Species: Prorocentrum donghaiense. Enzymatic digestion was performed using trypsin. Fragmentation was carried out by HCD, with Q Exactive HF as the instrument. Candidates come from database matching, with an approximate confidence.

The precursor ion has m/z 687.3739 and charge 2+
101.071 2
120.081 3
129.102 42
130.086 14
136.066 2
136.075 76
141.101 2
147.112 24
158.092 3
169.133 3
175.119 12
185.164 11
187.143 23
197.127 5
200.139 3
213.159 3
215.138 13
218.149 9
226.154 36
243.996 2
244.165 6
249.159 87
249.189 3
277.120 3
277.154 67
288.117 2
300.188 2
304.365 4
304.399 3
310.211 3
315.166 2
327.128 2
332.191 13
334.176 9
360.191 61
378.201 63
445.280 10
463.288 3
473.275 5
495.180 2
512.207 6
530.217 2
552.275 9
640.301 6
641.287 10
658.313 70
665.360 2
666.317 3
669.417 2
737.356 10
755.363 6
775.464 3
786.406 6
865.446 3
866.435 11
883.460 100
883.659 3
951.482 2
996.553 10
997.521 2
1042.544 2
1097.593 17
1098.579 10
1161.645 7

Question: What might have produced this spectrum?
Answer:
1. YLTLPKPNDNAK (99%)

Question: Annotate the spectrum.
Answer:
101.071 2 none
120.081 3 none
129.102 42 y1-H2O
130.086 14 y1-NH3
136.066 2 none
136.075 76 imm. Y
141.101 2 none
147.112 24 y1
158.092 3 none
169.133 3 none
175.119 12 none
185.164 11 none
187.143 23 int LT-CO
197.127 5 int LT-H2O
200.139 3 y2-H2O
213.159 3 none
215.138 13 int LT
218.149 9 y2
226.154 36 int PK
243.996 2 none
244.165 6 none
249.159 87 a2
249.189 3 none
277.120 3 none
277.154 67 b2
288.117 2 none
300.188 2 none
304.365 4 none
304.399 3 none
310.211 3 none
315.166 2 y3-NH3
327.128 2 int PND
332.191 13 y3
334.176 9 none
360.191 61 b3-H2O
378.201 63 b3
445.280 10 none
463.288 3 none
473.275 5 b4-H2O
495.180 2 none
512.207 6 int PNDNA
530.217 2 none
552.275 9 int PKPND
640.301 6 y6-H2O
641.287 10 y6-NH3
658.313 70 y6
665.360 2 none
666.317 3 int PKPNDN
669.417 2 none
737.356 10 none
755.363 6 none
775.464 3 none
786.406 6 y7
865.446 3 y8-H2O
866.435 11 y8-NH3
883.460 100 y8
883.659 3 none
951.482 2 none
996.553 10 none
997.521 2 none
1042.544 2 b9
1097.593 17 y10
1098.579 10 none
1161.645 7 none

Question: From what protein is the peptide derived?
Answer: Uncharacterized protein (PCOR1329_LOCUS83085, A0ABN9YA23, Prorocentrum cordatum), residues 751 to 762.

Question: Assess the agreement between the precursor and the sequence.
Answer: Using the theoretical m/z of 687.3748, one obtains an error of -1.3 ppm.